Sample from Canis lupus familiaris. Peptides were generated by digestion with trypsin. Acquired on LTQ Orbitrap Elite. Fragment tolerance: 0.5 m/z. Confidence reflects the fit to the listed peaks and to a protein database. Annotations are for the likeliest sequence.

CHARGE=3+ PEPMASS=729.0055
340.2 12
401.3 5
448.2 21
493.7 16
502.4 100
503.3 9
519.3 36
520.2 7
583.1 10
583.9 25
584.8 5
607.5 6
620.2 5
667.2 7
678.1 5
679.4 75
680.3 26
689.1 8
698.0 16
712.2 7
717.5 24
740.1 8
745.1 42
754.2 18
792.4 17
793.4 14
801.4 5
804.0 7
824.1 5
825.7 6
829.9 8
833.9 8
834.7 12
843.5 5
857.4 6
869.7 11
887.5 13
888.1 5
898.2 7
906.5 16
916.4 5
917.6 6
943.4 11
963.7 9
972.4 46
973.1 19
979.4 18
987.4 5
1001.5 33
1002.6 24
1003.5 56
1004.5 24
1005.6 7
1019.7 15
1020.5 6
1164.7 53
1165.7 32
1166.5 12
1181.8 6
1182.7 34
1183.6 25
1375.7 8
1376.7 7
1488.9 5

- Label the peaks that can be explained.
  448.2 [y4] | 519.3 [y5 +A] | 679.4 [y6 +C[+57.0215]] | 340.2 [y6 2+] | 792.4 [y7 +I] | 906.5 [y8 +N] | 1003.5 [y9 +P] | 502.4 [y9 2+] | 583.9 [y10 2+ +Y] | 943.4 [y17 2+] | 972.4 [y18 2+ +G] | 1182.7 [b11] | 754.2 [b14 2+ +PNI] | 833.9 [b15 2+ +C[+57.0215]] | 869.7 [b16 2+ +A] | 898.2 [b17 2+ +G] | 801.4 [b8-H2O] | 1001.5 [b10-H2O] | 583.1 [b11-H2O 2+] | 1375.7 [b13-H2O] | 745.1 [b14-H2O 2+] | 1019.7 [y19-H2O 2+ or b10] | 520.2 [y5 isotope] | 680.3 [y6 isotope] | 1002.6 [b10-H2O isotope] | 1004.5 [y9 isotope] | 1183.6 [b11 isotope]

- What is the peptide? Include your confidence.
  1. ELGLDHPGAEYPNIC[+57.0215]AGTDR (99%)

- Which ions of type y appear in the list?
  y4, y5, y6, y7, y8, y9, y10, y17 and y18.

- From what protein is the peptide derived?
  Uridine phosphorylase 1 (A0A8C0N3G5), residues 206 to 225 (shared; other genes: 9).

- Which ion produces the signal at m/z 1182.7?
  What appears at m/z 1182.7 is b11, namely the first 11 residues (ELGLDHPGAEY), charge 1+.